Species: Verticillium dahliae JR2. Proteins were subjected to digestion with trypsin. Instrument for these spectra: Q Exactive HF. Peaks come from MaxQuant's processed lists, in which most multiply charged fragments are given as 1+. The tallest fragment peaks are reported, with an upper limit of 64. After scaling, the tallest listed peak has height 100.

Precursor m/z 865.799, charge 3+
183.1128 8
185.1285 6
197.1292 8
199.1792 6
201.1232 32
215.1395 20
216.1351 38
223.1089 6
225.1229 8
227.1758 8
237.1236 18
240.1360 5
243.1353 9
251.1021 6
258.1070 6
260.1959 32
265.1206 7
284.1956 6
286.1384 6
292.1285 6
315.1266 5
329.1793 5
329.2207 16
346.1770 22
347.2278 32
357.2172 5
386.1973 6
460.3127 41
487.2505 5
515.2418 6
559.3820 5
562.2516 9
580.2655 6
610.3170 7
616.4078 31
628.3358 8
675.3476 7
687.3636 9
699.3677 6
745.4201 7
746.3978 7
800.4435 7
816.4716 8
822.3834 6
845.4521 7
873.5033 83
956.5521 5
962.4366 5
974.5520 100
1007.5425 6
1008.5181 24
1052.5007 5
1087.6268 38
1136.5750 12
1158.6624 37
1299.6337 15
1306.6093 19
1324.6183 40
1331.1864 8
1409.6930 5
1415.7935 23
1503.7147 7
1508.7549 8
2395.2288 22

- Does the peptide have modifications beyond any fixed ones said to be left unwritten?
  No reportable modification.

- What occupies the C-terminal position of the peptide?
  L/I, leucine or isoleucine.

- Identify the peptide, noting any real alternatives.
  VTYSELETEKGSIALTGAEGVLSKL
Probability correct: 99%

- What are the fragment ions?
  183.1128: b2-H2O
185.1285: internal IA
197.1292: internal LT-H2O
201.1232: b2
215.1395: internal LT
216.1351: internal SK
223.1089: internal YS-CO
225.1229: internal EL-H2O
243.1353: internal EL
251.1021: internal YS
258.1070: internal GAE
260.1959: y2
286.1384: internal EGV
315.1266: internal GAEG
329.1793: internal GSIA
329.2207: y3-H2O
346.1770: b3-H2O
347.2278: y3
460.3127: y4
559.3820: y5
562.2516: b5-H2O
580.2655: b5
616.4078: y6
675.3476: b6-H2O
816.4716: y8
822.3834: b7
873.5033: y9
956.5521: y10-H2O
974.5520: y10
1087.6268: y11
1158.6624: y12
1306.6093: b12-H2O
1324.6183: b12
1415.7935: y15
1508.7549: b14
2395.2288: y23

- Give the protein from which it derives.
  Thioredoxin peroxidase (BJF96_g8783, A0A2J8E1W9), residues 142 to 166.